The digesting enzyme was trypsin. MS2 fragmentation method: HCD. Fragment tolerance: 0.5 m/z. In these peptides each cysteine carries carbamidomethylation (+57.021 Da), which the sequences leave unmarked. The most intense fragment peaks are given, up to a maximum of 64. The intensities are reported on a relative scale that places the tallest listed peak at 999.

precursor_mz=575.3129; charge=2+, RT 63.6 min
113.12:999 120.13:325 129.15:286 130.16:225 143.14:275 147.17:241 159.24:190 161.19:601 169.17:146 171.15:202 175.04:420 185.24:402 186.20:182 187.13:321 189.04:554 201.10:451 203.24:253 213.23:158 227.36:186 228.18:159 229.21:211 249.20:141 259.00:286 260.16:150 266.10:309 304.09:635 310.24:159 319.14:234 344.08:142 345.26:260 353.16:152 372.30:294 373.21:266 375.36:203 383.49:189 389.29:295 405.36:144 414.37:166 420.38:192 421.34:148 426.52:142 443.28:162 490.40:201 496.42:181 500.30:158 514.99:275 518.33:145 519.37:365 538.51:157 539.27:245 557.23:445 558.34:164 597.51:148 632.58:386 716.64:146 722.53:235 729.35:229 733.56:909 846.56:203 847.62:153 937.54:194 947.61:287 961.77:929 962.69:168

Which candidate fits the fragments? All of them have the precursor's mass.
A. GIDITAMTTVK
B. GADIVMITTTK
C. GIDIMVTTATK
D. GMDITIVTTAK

Pick D, GMDITIVTTAK.

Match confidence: secure, 99%
What each peak is: 147.17 [y_1]; 319.14 [y_3]; 420.38 [y_4]; 519.37 [y_5]; 632.58 [y_6]; 733.56 [y_7]; 846.56 [y_8]; 961.77 [y_9]; 189.04 [b_2]; 304.09 [b_3]; 518.33 [b_5]; 129.15 [y_1-H2O]; 171.15 [b_2-H2O]; 500.30 [b_5-H2O]; 161.19 [a_2]; 389.29 [a_4]; 962.69 [y_9 isotope]